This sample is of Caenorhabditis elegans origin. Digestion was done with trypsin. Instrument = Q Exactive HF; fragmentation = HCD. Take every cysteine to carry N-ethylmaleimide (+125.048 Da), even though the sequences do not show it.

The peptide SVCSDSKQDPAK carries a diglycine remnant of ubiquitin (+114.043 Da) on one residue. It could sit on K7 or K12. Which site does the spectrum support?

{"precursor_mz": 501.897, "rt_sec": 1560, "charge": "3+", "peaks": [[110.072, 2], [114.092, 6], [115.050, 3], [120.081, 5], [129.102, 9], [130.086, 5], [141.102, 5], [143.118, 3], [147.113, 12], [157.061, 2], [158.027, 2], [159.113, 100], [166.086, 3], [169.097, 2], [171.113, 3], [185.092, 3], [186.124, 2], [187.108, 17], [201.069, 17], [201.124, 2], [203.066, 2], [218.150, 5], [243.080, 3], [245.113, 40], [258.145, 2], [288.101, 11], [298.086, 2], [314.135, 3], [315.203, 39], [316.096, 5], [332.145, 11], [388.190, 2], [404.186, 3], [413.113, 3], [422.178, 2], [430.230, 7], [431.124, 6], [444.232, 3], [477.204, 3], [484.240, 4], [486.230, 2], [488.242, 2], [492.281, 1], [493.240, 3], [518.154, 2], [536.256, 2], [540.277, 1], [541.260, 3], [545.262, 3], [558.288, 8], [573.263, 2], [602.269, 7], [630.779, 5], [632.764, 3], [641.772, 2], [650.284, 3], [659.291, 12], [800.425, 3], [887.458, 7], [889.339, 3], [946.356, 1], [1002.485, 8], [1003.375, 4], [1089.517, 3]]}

The answer is K7, corresponding to SVCSDSK(gg)QDPAK. With the modification on K7 there is a fit to y_1 at 147.113, y_3 at 315.203 and y_5 at 558.288; with it on K12 there is not.

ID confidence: 99%
Peak assignments: y_1-H2O 129.102 | y_1-NH3 130.086 | y_1 147.113 | a_2 159.113 | b_2-H2O 169.097 | b_2 187.108 | y_2-NH3 201.124 | internal SD 203.066 | y_2 218.150 | internal CS-CO 288.101 | internal CS-H2O 298.086 | y_3 315.203 | internal CS 316.096 | internal CSD-H2O 413.113 | y_4 430.230 | internal CSD 431.124 | y_7++ 444.232 | internal K(gg)QD 486.230 | internal CSDS 518.154 | y_9-H2O++ 536.256 | y_5-H2O 540.277 | y_5-NH3 541.260 | y_9++ 545.262 | y_5 558.288 | internal DSK(gg)Q 573.263 | y_10-H2O++ 650.284 | y_10++ 659.291 | y_6 800.425 | y_7 887.458 | y_8 1002.485 | y_9 1089.517